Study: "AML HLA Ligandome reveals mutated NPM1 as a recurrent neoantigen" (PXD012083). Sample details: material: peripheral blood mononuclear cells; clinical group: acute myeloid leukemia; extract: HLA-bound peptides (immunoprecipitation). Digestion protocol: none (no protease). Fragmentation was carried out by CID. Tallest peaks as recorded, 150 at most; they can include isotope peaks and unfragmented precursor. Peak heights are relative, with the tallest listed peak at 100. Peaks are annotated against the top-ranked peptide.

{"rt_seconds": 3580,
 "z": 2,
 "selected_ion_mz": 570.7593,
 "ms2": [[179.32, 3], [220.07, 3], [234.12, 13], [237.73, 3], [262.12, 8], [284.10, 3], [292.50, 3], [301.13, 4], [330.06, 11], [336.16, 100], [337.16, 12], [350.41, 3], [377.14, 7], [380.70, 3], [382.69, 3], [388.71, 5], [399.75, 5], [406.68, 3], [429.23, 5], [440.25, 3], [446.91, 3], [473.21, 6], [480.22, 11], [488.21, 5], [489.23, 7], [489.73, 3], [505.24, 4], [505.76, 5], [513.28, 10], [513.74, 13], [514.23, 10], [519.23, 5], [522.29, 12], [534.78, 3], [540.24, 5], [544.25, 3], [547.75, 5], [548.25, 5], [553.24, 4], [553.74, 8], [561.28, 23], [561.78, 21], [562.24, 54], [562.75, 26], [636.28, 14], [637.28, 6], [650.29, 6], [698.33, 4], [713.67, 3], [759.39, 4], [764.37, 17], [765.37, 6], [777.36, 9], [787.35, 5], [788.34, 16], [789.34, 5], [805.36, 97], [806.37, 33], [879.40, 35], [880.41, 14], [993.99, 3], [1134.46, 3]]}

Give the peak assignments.
336.16: y3
805.36: b6
562.24: parent-NH3²⁺
879.40: y7
806.37: b6 13C
562.75: parent-NH3²⁺ 13C
764.37: y6
788.34: b6-NH3
880.41: y7 13C
636.28: y5
234.12: a2
513.74: y8²⁺
337.16: y3 13C
480.22: b8²⁺
777.36: a6
262.12: b2
377.14: b3
473.21: y4
650.29: b5-H2O
787.35: b6-H2O
789.34: b6-NH3 13C
488.21: b4-NH3
505.24: b4
301.13: internal YH
544.25: internal DKYH
382.69: y6²⁺

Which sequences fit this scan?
{"NFDKYHPGY": 0.99}

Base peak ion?
The peak at m/z 336.16 belongs to y3, i.e. the last 3 residues (PGY), charge 1+.

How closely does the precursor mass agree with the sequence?
m/z calculated: 570.7591. Resulting error: +0.4 ppm.

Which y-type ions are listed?
y3, y4, y5, y6, y7 and y8.

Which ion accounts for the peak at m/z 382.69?
For m/z 382.69, the assignment is y6²⁺: the last 6 residues (KYHPGY), charge 2+.